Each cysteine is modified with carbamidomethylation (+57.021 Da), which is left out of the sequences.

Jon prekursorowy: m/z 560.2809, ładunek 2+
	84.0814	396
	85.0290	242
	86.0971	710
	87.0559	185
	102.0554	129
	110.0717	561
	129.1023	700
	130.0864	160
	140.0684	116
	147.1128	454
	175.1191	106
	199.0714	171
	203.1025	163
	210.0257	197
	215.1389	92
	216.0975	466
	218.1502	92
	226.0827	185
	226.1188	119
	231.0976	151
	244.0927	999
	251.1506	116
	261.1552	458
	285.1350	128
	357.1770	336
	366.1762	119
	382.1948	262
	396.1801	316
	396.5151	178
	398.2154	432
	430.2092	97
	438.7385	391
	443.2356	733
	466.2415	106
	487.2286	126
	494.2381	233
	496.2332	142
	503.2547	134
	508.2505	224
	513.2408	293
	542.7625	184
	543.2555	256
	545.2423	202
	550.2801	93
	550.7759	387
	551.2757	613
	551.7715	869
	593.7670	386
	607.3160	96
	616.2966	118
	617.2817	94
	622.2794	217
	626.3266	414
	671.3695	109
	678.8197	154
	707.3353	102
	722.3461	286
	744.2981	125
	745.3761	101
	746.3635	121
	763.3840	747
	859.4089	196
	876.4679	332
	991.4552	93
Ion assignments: y1 147.1128, y2 261.1552, y3 398.2154, y4 513.2408, y5 626.3266, y6 763.3840, y6^2 382.1948, y7 876.4679, y7^2 438.7385, y8^2 503.2547, b2 244.0927, b3 357.1770, b4 494.2381, b5 607.3160, b6 722.3461, b7 859.4089, b7^2 430.2092, b8^2 487.2286, y1-H2O 129.1023, y1-NH3 130.0864, y6-H2O 745.3761, y6-NH3 746.3635, b2-H2O 226.0827, a1 87.0559, a2 216.0975, a4 466.2415, precursor-H2O^2 551.2757, precursor-NH3^2 551.7715, internal LH 251.1506, internal HLD 366.1762, K-NH3 immonium 84.0814, L/I immonium 86.0971, E immonium 102.0554, H immonium 110.0717
Candidates:
1. NELHLDHNK, near certain
Chemical formula: C47H74N16O16 | Calculated mass: 1118.5469 Da | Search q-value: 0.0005 | Source protein: Biglycan (BGN, P21810) | Position in protein: 232-240 | Specificity: one end was not made by the enzyme | Order taken from the database: none

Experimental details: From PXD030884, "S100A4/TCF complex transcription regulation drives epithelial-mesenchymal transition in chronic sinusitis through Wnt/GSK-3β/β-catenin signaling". Sample origin: Homo sapiens. Recorded for this sample: material: nasal mucosa tissue; clinical group: chronic rhinosinusitis. Protein digestion was performed with trypsin. The fragmentation method was HCD, and the measurements were made on Q Exactive HF.